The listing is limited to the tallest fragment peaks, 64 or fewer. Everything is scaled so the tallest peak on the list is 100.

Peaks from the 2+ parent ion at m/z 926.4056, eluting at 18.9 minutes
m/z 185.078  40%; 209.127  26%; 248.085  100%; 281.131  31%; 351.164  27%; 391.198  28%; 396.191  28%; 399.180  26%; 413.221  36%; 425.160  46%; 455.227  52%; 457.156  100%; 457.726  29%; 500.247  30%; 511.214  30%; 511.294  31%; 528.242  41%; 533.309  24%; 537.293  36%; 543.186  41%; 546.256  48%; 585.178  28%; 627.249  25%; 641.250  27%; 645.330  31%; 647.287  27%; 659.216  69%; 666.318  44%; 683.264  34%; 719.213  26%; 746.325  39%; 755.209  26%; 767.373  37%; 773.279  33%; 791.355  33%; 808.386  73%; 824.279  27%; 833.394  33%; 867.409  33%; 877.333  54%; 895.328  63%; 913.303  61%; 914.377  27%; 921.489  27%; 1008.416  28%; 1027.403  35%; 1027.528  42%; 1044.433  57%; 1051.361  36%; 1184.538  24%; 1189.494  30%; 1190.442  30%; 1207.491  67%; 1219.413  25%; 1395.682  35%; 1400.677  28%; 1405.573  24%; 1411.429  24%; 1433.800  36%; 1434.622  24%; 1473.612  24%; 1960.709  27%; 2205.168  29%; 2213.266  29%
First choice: PDEDSDNSAIYVQGLND
Confidence in the match: 99%
Next best: n/a
PTMs: none | Elemental formula: C76H114N20O34 | Monoisotopic mass: 1850.7806 Da | Error: +8.6 ppm | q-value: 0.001 | Protein's organism: Homo sapiens | Precursor neutral mass: 1850.797 Da
Fragment annotation:
* 248.085 = y2
* 391.198 = YVQ internal
* 413.221 = QGLN internal
* 457.156 = b4
* 528.242 = y5-18
* 546.256 = y5
* 645.330 = y6
* 659.216 = b6
* 773.279 = b7
* 791.355 = y7-17
* 808.386 = y7
* 913.303 = b9-18
* 921.489 = y8
* 1027.403 = b10-17
* 1044.433 = b10
* 1189.494 = b11-18
* 1190.442 = b11-17
* 1207.491 = b11
* 1395.682 = y13
* 1434.622 = b13
* 1473.612 = b14-18

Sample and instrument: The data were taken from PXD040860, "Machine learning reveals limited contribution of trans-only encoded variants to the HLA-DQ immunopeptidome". Sample source (organism): Homo sapiens. Conditions of this sample: run type: fraction series; strain: IHW09061; material: HLA-homozygous B lymphoblastoid cells; medium: RPMI with 15% fetal bovine serum and sodium pyruvate; extract: HLA-DQ-bound peptides (SPVL3 antibody affinity eluate); fraction: RP-HPLC fraction 20. Which protease was used? None; the peptides were measured undigested. The measurements were made on TripleTOF 5600.